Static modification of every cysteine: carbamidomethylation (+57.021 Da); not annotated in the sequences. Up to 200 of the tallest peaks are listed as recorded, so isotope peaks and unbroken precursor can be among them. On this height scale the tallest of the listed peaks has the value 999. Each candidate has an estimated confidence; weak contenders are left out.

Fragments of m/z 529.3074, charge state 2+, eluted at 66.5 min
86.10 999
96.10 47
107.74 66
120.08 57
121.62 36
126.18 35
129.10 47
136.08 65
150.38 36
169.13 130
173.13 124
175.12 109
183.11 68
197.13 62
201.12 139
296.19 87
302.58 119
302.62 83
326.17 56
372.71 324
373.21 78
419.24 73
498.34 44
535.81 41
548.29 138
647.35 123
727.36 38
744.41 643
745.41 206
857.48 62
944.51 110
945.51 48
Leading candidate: ISLPVELMR (99%)
Modifications: none; Mass error: +0.1 ppm; Backbone bonds with an ion: 7 of 8; Protein: Cholesterol oxidase (ASPBRDRAFT_204420, A0A1L9URA2); Protein's organism: Aspergillus brasiliensis; Order not fixed by the main ion series: L7-M8
Peaks accounted for:
86.10  imm L/I
169.13  internal PV-CO
173.13  a_2
175.12  y_1
183.11  b_2-H2O
197.13  internal PV
201.12  b_2
296.19  b_3-H2O
326.17  internal PVE
372.71  y_6++
373.21  y_6++ isotope
419.24  y_3
548.29  y_4
647.35  y_5
744.41  y_6
745.41  y_6 isotope
857.48  y_7
944.51  y_8

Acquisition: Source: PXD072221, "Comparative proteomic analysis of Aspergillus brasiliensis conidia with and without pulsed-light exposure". Biological source: Aspergillus brasiliensis CBS 101740. Conditions of this sample: strain: CBS 101740; material: conidia; treatment: untreated control; dose: 0 J/cm2. Proteolytic enzyme: trypsin. Instrument: Q Exactive HF.